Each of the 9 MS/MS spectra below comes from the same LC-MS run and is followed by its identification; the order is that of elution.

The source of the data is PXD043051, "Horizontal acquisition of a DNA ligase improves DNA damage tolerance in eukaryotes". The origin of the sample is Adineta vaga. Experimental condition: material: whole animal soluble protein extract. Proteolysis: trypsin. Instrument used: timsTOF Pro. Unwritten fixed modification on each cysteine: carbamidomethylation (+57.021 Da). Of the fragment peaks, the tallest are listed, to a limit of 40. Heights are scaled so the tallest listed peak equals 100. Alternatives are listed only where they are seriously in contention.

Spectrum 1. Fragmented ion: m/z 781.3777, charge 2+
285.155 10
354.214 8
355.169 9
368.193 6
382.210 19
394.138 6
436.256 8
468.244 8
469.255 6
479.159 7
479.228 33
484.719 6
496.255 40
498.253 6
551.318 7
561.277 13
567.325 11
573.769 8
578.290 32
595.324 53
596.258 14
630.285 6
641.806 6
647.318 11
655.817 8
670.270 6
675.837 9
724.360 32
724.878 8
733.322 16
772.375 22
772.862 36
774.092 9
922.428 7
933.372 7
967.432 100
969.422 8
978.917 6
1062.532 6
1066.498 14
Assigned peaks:
- 596.258: y4
- 733.322: y5
- 967.432: y7
- 1066.498: y8
- 647.318: y10²⁺
- 675.837: y11²⁺
- 724.360: y12²⁺
- 496.255: b5
- 595.324: b6
- 479.228: b5-NH3
- 578.290: b6-NH3
- 1062.532: b10-H2O
- 567.325: a6
- 772.375: precursor-H2O²⁺
- 772.862: precursor-NH3²⁺
- 285.155: internal-GNL
- 382.210: internal-PGNL
Best hit: NPGNLVPHHNCFR
Certainty: very strong, 99%
Lower-ranked matches: none in contention
Precursor mass error: +2.6 ppm

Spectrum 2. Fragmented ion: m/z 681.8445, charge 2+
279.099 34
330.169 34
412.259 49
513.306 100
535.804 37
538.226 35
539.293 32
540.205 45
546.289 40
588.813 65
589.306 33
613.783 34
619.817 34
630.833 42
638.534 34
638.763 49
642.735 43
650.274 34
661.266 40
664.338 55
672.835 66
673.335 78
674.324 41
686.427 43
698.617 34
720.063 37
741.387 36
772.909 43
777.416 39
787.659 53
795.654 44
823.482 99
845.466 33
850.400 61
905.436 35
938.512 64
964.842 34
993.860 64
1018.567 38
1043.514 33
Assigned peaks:
- 686.427: y6
- 823.482: y7
- 938.512: y8
- 588.813: y10²⁺
- 540.205: b5
- 672.835: precursor-H2O²⁺
- 673.335: precursor-NH3²⁺
Best hit: DATHDHAVDIIR
Certainty: strong, 90%
Lower-ranked matches: none in contention
Precursor mass error: +4.2 ppm

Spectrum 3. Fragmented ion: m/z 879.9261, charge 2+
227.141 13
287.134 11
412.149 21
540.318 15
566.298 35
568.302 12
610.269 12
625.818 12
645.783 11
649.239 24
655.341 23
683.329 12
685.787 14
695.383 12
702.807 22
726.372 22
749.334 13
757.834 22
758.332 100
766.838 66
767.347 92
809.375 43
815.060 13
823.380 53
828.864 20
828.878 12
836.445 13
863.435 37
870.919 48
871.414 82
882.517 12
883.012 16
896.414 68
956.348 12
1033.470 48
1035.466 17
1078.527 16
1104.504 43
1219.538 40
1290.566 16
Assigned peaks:
- 566.298: y4
- 809.375: y6
- 896.414: y7
- 1033.470: y8
- 1104.504: y9
- 1219.538: y10
- 610.269: y10²⁺
- 1290.566: y11
- 645.783: y11²⁺
- 702.807: y12²⁺
- 766.838: y13²⁺
- 823.380: y14²⁺
- 540.318: b5
- 655.341: b6
- 726.372: b7
- 863.435: b8
- 1078.527: b10
- 287.134: y2-NH3
- 757.834: y13-H2O²⁺
- 758.332: y13-NH3²⁺
- 870.919: precursor-H2O²⁺
- 871.414: precursor-NH3²⁺
Best hit: ILQNADAHSQDYVER
Certainty: very strong, 99%
Lower-ranked matches: none in contention
Precursor mass error: +2.5 ppm

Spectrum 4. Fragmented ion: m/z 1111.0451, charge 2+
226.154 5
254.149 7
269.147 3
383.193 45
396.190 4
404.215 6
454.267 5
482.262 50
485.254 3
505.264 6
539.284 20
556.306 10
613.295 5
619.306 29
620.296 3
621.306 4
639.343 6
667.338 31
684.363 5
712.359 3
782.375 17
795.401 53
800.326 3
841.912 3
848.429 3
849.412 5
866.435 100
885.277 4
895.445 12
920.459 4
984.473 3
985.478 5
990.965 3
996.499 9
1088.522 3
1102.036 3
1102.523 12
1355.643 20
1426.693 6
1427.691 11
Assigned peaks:
- 404.215: y3
- 505.264: y4
- 619.306: y5
- 782.375: y6
- 895.445: y7
- 996.499: y8
- 1355.643: y11
- 1426.693: y12
- 795.401: b7
- 866.435: b8
- 848.429: b8-H2O
- 849.412: b8-NH3
- 1102.036: precursor-H2O²⁺
- 1102.523: precursor-NH3²⁺
Best hit: (+42.01)-PVEIGQEAPDFTLYNTEQK
Certainty: strong, 90%
Lower-ranked matches: none in contention
Precursor mass error: +7.7 ppm
From protein: Thioredoxin domain-containing protein (OKA104_LOCUS10522, A0A813VYJ7)
Position in protein: 2-20

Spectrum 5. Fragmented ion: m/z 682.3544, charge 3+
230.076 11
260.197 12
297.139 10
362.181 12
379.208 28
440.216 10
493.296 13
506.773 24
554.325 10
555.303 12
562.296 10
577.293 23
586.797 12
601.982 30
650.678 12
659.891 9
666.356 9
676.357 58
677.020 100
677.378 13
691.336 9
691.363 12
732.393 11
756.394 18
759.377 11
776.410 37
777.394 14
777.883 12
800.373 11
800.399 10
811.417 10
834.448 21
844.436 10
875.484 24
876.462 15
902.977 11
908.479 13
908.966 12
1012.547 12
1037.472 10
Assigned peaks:
- 776.410: y6
- 875.484: y7
- 1012.547: y8
- 506.773: y8²⁺
- 777.394: y13²⁺
- 601.982: y15³⁺
- 379.208: b3
- 759.377: y6-NH3
- 362.181: b3-NH3
- 562.296: b5-NH3
- 691.336: b6-NH3
- 577.293: b10-NH3²⁺
- 676.357: precursor-H2O³⁺
Best hit: QLHISEPVEHVWCLLGK
Certainty: strong, 90%
Lower-ranked matches: none in contention
Precursor mass error: -7.4 ppm

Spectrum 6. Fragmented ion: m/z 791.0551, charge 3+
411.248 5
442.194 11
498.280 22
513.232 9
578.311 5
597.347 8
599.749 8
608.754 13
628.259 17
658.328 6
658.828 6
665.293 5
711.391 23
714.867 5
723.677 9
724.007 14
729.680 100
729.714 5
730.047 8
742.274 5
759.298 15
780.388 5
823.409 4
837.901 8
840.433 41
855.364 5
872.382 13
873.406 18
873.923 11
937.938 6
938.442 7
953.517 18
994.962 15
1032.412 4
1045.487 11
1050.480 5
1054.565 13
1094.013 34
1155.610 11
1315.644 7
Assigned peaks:
- 411.248: y3
- 498.280: y4
- 597.347: y5
- 711.391: y6
- 840.433: y7
- 953.517: y8
- 1054.565: y9
- 1155.610: y10
- 578.311: y10²⁺
- 1315.644: y11
- 658.328: y11²⁺
- 714.867: y12²⁺
- 780.388: y13²⁺
- 837.901: y14²⁺
- 937.938: y16²⁺
- 994.962: y17²⁺
- 1045.487: y18²⁺
- 1094.013: y19²⁺
- 729.680: y19³⁺
- 823.409: y7-NH3
- 442.194: internal-PTNE
- 513.232: internal-PTNEA
- 628.259: internal-PTNEAD
- 658.828: y11²⁺ 13C
- 938.442: y16²⁺ 13C
Best hit: AIPTNEADMLCTTIENVSHVR
Certainty: very strong, 99%
Lower-ranked matches: none in contention
Precursor mass error: +5.3 ppm

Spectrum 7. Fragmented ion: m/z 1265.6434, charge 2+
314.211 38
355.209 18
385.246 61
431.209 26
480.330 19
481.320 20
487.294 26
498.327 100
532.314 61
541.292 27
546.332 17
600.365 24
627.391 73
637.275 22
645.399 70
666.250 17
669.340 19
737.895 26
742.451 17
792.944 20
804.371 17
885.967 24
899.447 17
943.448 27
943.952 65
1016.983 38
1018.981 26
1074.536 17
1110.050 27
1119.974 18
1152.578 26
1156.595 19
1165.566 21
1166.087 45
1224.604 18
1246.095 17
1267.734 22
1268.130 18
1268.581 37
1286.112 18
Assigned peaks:
- 355.209: y3
- 541.292: y4
- 669.340: y5
- 1152.578: y10
- 943.448: y17²⁺
- 1016.983: y18²⁺
- 314.211: b3
- 385.246: b4
- 498.327: b5
- 645.399: b6
- 742.451: b7
- 1156.595: y21-H2O²⁺
- 627.391: b6-H2O
Best hit: TVLAIFPSPMSYAGPTEVQWHAK
Certainty: strong, 90%
Lower-ranked matches: none in contention
Precursor mass error: -0.1 ppm

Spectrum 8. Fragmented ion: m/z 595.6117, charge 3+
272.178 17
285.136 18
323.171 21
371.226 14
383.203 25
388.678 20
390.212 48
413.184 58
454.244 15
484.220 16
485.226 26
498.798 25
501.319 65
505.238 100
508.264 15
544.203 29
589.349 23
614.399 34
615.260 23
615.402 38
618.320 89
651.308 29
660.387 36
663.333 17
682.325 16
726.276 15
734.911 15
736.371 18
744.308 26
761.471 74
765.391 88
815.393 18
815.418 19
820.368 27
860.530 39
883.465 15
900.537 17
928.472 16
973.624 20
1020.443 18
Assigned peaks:
- 390.212: y3
- 618.320: y5
- 765.391: y6
- 383.203: y6²⁺
- 505.238: b4
- 820.368: b6
- 1020.443: b8
- 413.184: internal-PWE
- 484.220: internal-PWEA
Best hit: YIMPWEAEFIDSQR
Certainty: strong, 90%
Lower-ranked matches: none in contention
Precursor mass error: -6.0 ppm

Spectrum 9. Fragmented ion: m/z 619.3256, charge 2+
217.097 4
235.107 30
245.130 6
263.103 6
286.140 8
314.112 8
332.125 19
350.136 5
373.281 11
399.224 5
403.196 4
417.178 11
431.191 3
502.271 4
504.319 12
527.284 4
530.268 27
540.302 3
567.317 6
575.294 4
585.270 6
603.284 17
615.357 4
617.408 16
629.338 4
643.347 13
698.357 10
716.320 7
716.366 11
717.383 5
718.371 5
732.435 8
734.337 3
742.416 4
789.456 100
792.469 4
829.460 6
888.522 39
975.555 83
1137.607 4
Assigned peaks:
- 373.281: y3
- 504.319: y4
- 617.408: y5
- 732.435: y6
- 789.456: y7
- 888.522: y8
- 975.555: y9
- 263.103: b2
- 350.136: b3
- 734.337: b7
- 332.125: b3-H2O
- 431.191: b4-H2O
- 716.320: b7-H2O
- 235.107: a2
- 245.130: internal-IM
- 286.140: internal-GDI
- 417.178: internal-GDIM
Best hit: DFSVGDIMLIK
Certainty: very strong, 99%
Lower-ranked matches: none in contention
Precursor mass error: -4.7 ppm
From protein: Purine nucleoside phosphorylase (XAT740_LOCUS20147, A0A814RNK1)
Position in protein: 770-780